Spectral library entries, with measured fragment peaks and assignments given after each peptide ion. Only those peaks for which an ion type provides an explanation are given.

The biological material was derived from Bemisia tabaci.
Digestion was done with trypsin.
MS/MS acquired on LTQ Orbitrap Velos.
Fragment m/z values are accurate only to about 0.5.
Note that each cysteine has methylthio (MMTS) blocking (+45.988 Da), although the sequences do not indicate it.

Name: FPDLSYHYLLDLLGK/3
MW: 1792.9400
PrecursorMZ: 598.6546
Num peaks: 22
217.2 2 a2+
245.3 2 b2+
430.7 15 b7++
512.3 11 b8++
545.4 4 y5+
549.8 100 y14+++
658.5 12 y6+
659.5 4 y6+ 13C
661.6 10 y11++
705.3 2 b6-H2O+
718.2 15 y12++
723.4 3 b6+
739.5 6 b12++
771.5 13 y7+
772.5 3 y7+ 13C
775.6 66 y13++
824.2 53 y14++
824.9 10 b14++
860.3 6 b7+
861.4 3 b7+ 13C
934.6 8 y8+
935.5 4 y8+ 13C
Estimated confidence: near certain

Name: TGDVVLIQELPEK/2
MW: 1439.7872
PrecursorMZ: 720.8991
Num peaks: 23
373.5 48 y3+ or b4+
454.3 5 b5-H2O+
472.3 13 b5+
486.4 22 y4+
567.3 9 b6-H2O+
585.3 16 b6+
597.3 3 y5-H2O+
615.4 17 y5+
680.3 5 b7-H2O+
698.4 27 b7+
711.7 18 prec-H2O++
726.4 3 y6-NH3+
743.3 35 y6+
826.4 10 b8+
856.4 34 y7+
937.4 3 b9-H2O+
951.5 4 y8-H2O+
955.4 28 b9+
969.4 50 y8+
970.5 3 y8+ 13C
1050.4 13 b10-H2O+ or y9-H2O+
1068.4 100 y9+ or b10+
1294.5 4 b12+
Estimated confidence: near certain

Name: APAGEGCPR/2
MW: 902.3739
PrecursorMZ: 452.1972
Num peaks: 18
141.2 4 a2+
169.1 8 b2+
240.2 5 b3+
272.4 4 y2+
297.3 3 b4+
368.4 3 y7++
417.0 100 y8++
426.4 8 b5+
427.5 1 b5+ 13C
443.0 41 prec-H2O++
478.3 24 y4+
479.3 4 y4+ 13C
607.2 9 y5+
608.3 2 y5+ 13C
664.2 27 y6+
665.2 6 y6+ 13C
735.3 35 y7+
736.3 9 y7+ 13C
Estimated confidence: very likely